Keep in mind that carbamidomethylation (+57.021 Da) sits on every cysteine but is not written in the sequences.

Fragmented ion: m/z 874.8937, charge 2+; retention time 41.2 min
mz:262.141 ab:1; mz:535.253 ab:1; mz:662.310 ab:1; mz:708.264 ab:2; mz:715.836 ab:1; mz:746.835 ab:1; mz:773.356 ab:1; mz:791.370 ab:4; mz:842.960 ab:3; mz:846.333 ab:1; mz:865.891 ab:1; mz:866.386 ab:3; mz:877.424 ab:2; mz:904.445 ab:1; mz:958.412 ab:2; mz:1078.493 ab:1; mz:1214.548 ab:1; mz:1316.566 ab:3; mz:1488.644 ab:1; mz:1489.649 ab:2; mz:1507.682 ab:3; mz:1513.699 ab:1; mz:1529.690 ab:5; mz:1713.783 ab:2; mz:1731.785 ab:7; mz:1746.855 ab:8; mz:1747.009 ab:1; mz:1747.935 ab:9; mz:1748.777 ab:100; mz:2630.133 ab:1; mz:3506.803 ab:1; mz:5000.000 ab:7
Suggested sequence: SMTLCDHIQQCIDK
Chance of being right: 90%
Not ruled out: none close
Modified residues: only the fixed ones
Chemical formula: C70H117N21O25S3
Theoretical neutral mass: 1747.7692 Da
Explained intensity: 68%
Bonds covered: 6 of 13
Precursor neutral mass: 1747.773 Da
Residues the ladder does not order: S1-L4, C5-D6, C11-I12, D13-K14
Peak identities:
ion	m/z
y2	262.141
y4	535.253
b6	708.264
y6-H2O	773.356
y6	791.370
parent-H2O^2+	865.891
parent-NH3^2+	866.386
y7	904.445
b8	958.412
b10	1214.548
y10	1316.566
y12-NH3	1513.699
parent	1748.777

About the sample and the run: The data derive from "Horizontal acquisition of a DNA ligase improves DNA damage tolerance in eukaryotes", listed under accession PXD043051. The sample was prepared from Adineta vaga. Conditions of this sample: material: whole animal soluble protein extract. The peptides result from digestion with trypsin. Analysis was carried out on timsTOF Pro.